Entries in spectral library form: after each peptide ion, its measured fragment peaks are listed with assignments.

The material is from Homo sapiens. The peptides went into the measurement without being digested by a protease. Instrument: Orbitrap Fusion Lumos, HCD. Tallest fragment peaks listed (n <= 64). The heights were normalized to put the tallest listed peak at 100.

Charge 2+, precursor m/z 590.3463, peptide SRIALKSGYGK
110.071	21	?
112.050	25	?
127.087	20	?
129.102	73	y1-H2O+
136.076	18	immonium Y
141.066	15	?
145.097	15	?
147.113	13	y1+
152.057	17	?
155.081	21	?
157.097	14	?
159.077	15	?
171.076	22	?
178.212	13	?
178.221	21	?
204.134	27	y2+
227.114	17	b2-NH3+
229.119	14	?
407.236	12	?
424.219	13	y4+
457.216	14	?
474.786	15	?
492.257	17	?
494.771	20	?
511.255	22	y5+
524.258	19	?
524.758	19	?
526.298	52	?
541.350	24	b5+
541.834	14	?
549.822	19	?
557.809	75	?
558.817	100	?
566.268	13	?
575.785	12	?
576.818	12	?
581.342	82	precursor-H2O++
582.244	21	?
582.303	22	?
601.979	12	?
602.314	27	?
602.647	23	?
623.650	15	?
623.981	14	?
648.310	12	?
669.443	29	b6+
673.309	22	?
676.338	22	?
682.327	15	?
692.336	13	?
703.328	16	?
704.848	14	?
710.091	12	?
772.375	28	?
783.398	14	?
784.059	18	?
793.368	22	?
839.398	14	?
906.453	19	?
936.556	14	y9+
949.566	13	?
976.564	26	b9+
1033.580	15	b10+
1051.592	16	?
Confidence in the match: high

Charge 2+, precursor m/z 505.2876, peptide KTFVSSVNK
127.087	7	?
129.102	100	y1-H2O+
130.086	6	y1-NH3+
145.097	16	?
147.113	14	y1+
155.082	17	?
159.076	4	?
173.092	15	?
181.097	4	?
182.081	4	?
185.128	6	?
212.139	6	b2-H2O+
213.123	4	b2-NH3+
226.119	20	?
229.118	8	?
230.150	13	b2+
240.134	4	?
244.129	8	y2-NH3+
249.123	4	int. TF
261.156	22	y2+
293.113	4	?
294.148	4	?
301.058	4	?
313.150	4	?
354.208	4	?
360.224	4	y3+
365.185	6	?
417.034	3	?
418.995	3	?
447.256	8	y4+
476.288	5	b4+
487.770	3	?
494.227	11	?
496.282	22	precursor-H2O++
496.777	28	precursor-NH3++
502.266	3	?
534.288	30	y5+
543.313	4	?
603.316	3	?
607.313	14	?
614.352	5	?
632.342	3	b6-H2O+
633.357	24	y6+
650.351	5	b6+
678.350	13	?
701.383	10	?
706.409	9	?
707.410	13	?
721.425	3	a7+
731.409	7	b7-H2O+
749.420	9	b7+
752.418	4	?
763.337	4	?
765.382	24	?
772.420	12	?
780.425	69	y7+
781.347	12	?
836.417	24	?
846.440	4	b8-NH3+
863.461	19	b8+
864.454	12	y8-NH3+
880.480	3	?
881.473	84	y8+
891.458	8	?
Confidence in the match: high

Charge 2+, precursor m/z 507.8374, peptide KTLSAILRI
120.081	2	?
129.102	51	?
129.110	1	?
132.102	3	y1+
136.076	2	?
151.087	2	?
168.113	1	?
185.128	3	int. AI
185.165	1	?
187.144	3	int. TL-CO
195.113	1	?
197.165	3	?
200.139	1	?
212.139	5	b2-H2O+
213.123	4	b2-NH3+
215.139	2	int. TL
230.150	8	b2+
242.150	1	b5-H2O++
271.175	1	y2-NH3+
281.197	3	?
288.203	2	y2+
299.207	3	?
307.212	2	?
308.197	2	?
325.223	2	b3-H2O+
343.234	3	b3+
384.260	2	y3-NH3+
401.287	5	y3+
433.778	1	b8-NH3++
442.290	7	b8++
442.785	5	?
451.295	20	?
457.786	4	?
479.283	2	?
485.823	2	?
490.320	2	?
493.324	5	?
494.296	5	?
498.832	18	precursor-H2O++
499.327	19	precursor-NH3++
501.305	1	b5+
514.371	8	y4+
559.356	3	?
585.409	15	y5+
614.388	2	b6+
635.299	1	?
641.337	5	?
654.427	2	y6-H2O+
672.440	56	y6+
727.471	1	b7+
754.420	2	?
754.501	2	?
755.483	2	?
767.514	1	y7-H2O+
773.488	8	?
782.370	1	?
783.369	5	?
785.525	79	y7+
787.446	3	?
842.543	2	?
868.562	15	y8-H2O+
886.572	100	y8+
896.557	9	?
914.570	1	?
Confidence in the match: high

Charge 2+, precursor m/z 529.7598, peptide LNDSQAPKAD
110.071	15	?
127.087	8	?
129.102	44	?
136.076	11	?
143.118	10	?
155.081	10	?
166.053	11	?
183.113	15	?
186.123	6	?
187.071	6	y2-H2O+
200.139	12	a2+
211.108	15	b2-NH3+
226.155	32	int. PK
228.134	33	b2+
229.118	10	?
230.077	9	int. ND
283.176	6	?
297.192	15	int. APK
333.177	15	y3+
343.161	14	b3+
385.171	6	?
396.710	10	?
397.210	22	?
402.162	6	int. DSQA
413.166	6	b4-NH3+
430.194	7	b4+
430.229	100	y4+
432.746	8	?
446.745	7	?
497.271	14	?
501.267	37	y5+
501.750	6	?
512.247	6	?
517.585	7	?
517.919	6	?
520.757	7	precursor-H2O++
521.248	10	precursor-NH3++
524.266	6	?
555.505	8	?
560.283	6	?
612.305	12	y6-NH3+
629.324	12	y6+
650.325	6	?
659.280	16	?
660.285	20	?
698.352	8	y7-H2O+
700.300	7	?
701.359	10	?
716.359	32	y7+
728.003	8	?
749.336	13	?
749.671	16	?
750.004	9	?
765.353	8	?
792.414	11	?
793.411	12	?
812.396	6	?
813.379	6	y8-H2O+
831.384	75	y8+
892.490	7	?
920.471	6	?
928.401	8	y9-NH3+
945.426	47	y9+
956.393	10	?
Confidence in the match: high

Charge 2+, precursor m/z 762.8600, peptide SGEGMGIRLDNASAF
110.071	15	?
120.081	56	immonium F
129.102	21	?
131.081	19	int. AS-CO
136.076	13	?
145.061	21	b2+
159.076	32	int. AS
166.086	100	y1+
171.076	13	?
173.092	12	?
187.071	23	int. GE
237.123	58	y2+
247.119	10	?
265.129	94	?
274.104	19	b3+
312.119	11	?
331.125	18	b4+
378.213	41	?
386.167	33	?
461.249	23	?
479.261	43	?
565.766	18	b11++
592.778	12	?
601.285	22	b12++
626.791	18	?
635.796	22	b13-H2O++
636.293	25	b13-NH3++
639.324	14	?
657.325	10	?
669.369	14	?
740.400	18	?
741.381	13	?
742.380	15	?
753.404	22	?
788.371	23	b8+
809.428	26	?
827.437	12	?
842.423	14	?
843.432	14	?
852.435	11	?
857.432	12	?
893.447	29	y8+
901.457	13	b9+
928.466	19	?
997.493	29	?
998.480	20	b10-H2O+
1015.505	20	?
1016.484	55	b10+
1044.564	16	?
1045.556	39	?
1063.554	63	y10+
1102.554	10	?
1130.529	50	b11+
1146.609	14	?
1173.568	49	a12+
1194.586	13	y11+
1201.560	61	b12+
1220.634	10	?
1251.615	33	y12+
1260.595	20	a13+
1270.583	36	b13-H2O+
1288.594	68	b13+
1331.646	19	?
1359.634	32	b14+
Confidence in the match: high

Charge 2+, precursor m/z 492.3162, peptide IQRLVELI
116.070	4	?
120.081	11	?
123.117	7	?
129.102	12	?
132.102	42	y1+
136.076	24	?
143.081	5	?
147.113	5	?
161.091	7	?
165.055	20	?
166.086	5	?
182.081	38	?
189.087	9	?
197.128	5	?
199.180	6	?
202.108	10	?
215.139	8	?
216.123	13	?
227.103	5	?
243.134	23	?
245.186	15	y2+
284.185	6	?
284.683	6	?
291.708	9	?
295.165	5	?
297.123	4	?
299.103	10	?
317.112	12	?
356.230	4	?
370.227	7	b6++
377.182	7	?
391.744	7	?
398.251	4	b3+
405.176	11	?
412.771	7	?
446.163	8	?
450.113	5	?
464.174	15	?
475.135	8	?
478.106	62	?
490.266	5	?
498.304	6	int. RLVE
511.335	5	b4+
518.262	6	?
557.233	7	?
559.164	6	?
575.245	5	?
577.175	41	?
582.410	6	a5+
610.404	18	b5+
611.390	8	?
626.360	7	?
647.304	13	?
685.390	6	?
690.258	5	?
699.408	8	?
711.454	15	a6+
724.472	10	y6-H2O+
739.446	100	b6+
742.485	8	y6+
778.396	8	?
824.533	10	a7+
852.530	45	b7+
870.544	9	y7+
Confidence in the match: high